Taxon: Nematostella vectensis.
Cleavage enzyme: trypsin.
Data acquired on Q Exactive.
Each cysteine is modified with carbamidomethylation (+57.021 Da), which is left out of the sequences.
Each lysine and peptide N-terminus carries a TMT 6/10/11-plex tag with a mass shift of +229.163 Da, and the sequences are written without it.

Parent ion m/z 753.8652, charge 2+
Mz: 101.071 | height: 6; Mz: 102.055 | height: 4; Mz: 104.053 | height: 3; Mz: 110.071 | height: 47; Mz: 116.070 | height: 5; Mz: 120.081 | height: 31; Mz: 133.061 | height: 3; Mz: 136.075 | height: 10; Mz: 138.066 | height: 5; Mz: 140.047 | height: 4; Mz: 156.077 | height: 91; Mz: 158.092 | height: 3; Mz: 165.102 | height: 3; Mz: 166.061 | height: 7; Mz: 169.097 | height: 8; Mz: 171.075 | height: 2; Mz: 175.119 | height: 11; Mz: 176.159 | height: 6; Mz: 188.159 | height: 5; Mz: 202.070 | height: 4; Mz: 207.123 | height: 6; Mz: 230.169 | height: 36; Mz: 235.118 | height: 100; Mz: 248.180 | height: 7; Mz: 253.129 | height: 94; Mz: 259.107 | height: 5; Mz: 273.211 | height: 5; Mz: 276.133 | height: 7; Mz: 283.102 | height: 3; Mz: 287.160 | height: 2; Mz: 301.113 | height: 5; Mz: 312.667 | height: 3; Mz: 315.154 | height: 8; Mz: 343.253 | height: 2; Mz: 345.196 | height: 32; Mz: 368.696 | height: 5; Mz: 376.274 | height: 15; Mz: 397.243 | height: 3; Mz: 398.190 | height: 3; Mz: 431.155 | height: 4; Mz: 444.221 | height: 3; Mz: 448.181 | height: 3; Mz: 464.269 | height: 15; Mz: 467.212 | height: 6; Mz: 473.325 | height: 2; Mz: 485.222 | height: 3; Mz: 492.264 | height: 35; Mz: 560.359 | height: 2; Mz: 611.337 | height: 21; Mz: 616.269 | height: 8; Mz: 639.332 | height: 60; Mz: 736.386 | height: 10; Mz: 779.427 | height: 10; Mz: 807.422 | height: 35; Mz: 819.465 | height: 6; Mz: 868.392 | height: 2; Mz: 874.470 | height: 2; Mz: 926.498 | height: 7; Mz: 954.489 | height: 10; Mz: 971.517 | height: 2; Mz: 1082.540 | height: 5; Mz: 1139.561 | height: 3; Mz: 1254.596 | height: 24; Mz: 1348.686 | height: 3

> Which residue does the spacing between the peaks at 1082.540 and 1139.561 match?
A difference of 57.021 is observed; it matches glycine (G), residue mass 57.021.

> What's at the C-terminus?
Histidine, symbol H.

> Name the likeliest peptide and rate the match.
  DFFPAFQGDPH | very high

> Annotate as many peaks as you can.
101.071 -> Q immonium, 110.071 -> H immonium, 120.081 -> F immonium, 138.066 -> y1-H2O, 156.077 -> y1, 169.097 -> int. PA, 230.169 -> tag ion, 235.118 -> y2-H2O, 253.129 -> y2, 276.133 -> int. FQ, 301.113 -> int. QGD, 345.196 -> b1, 444.221 -> int. PAFQ, 448.181 -> int. FQGD, 464.269 -> a2, 492.264 -> b2, 611.337 -> a3, 616.269 -> int. PAFQGD, 639.332 -> b3, 736.386 -> b4, 779.427 -> a5, 807.422 -> b5, 868.392 -> y8, 926.498 -> a6, 954.489 -> b6, 1082.540 -> b7, 1139.561 -> b8, 1254.596 -> b9

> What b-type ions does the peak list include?
b1, b2, b3, b4, b5, b6, b7, b8 and b9.